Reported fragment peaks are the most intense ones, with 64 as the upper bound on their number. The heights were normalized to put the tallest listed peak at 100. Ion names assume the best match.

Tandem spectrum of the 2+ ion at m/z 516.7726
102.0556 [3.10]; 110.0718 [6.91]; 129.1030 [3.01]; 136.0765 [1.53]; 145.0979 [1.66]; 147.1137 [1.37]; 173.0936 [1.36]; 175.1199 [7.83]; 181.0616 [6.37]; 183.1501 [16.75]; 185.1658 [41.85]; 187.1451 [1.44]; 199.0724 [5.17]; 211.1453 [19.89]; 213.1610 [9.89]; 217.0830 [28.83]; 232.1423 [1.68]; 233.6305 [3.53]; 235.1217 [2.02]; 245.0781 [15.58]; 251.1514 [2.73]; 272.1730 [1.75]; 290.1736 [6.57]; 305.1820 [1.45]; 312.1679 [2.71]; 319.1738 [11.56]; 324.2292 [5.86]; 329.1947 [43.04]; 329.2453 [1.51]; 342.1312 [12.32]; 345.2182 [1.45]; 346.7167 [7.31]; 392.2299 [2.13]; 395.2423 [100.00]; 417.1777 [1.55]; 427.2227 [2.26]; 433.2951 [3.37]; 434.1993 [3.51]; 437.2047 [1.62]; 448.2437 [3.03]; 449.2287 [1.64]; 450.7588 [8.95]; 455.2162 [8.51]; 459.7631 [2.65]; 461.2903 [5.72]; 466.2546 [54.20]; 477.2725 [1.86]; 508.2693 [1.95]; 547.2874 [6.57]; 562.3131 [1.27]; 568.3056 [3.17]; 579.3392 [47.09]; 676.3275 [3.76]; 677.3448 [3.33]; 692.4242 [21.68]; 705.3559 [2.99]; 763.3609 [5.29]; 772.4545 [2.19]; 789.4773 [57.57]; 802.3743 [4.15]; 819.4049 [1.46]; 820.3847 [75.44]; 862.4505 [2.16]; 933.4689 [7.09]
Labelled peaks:
175.1199,y1
319.1738,y3
434.1993,y4
547.2874,y5
676.3275,y6
763.3609,y7
820.3847,y8
933.4689,y9
213.1610,b2
417.1777,y4-NH3
802.3743,y8-H2O
185.1658,a2
102.0556,immonium E
Possible identities:
1. VIGSELDGSR: very high, 99%
PTMs: none
Formula: C42H73N13O17
Calculated monoisotopic mass: 1031.5247 Da
Precursor error: +5.7 ppm
Share of listed intensity explained: 25%
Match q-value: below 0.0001
Taxon: Acididesulfobacillus acetoxydans
Residues the ladder does not order: G8-S9

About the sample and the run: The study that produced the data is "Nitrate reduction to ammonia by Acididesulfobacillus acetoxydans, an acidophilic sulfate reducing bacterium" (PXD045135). Sample from Acididesulfobacillus acetoxydans. Sample conditions: strain: DSM 29876; material: cells; medium: anoxic basal medium with glycerol and yeast extract; time: mid-exponential phase; treatment: nitrate as electron acceptor (20 mM nitrate). The proteins were cleaved with trypsin. Note that the data were acquired on Orbitrap Exploris 480 with HCD fragmentation.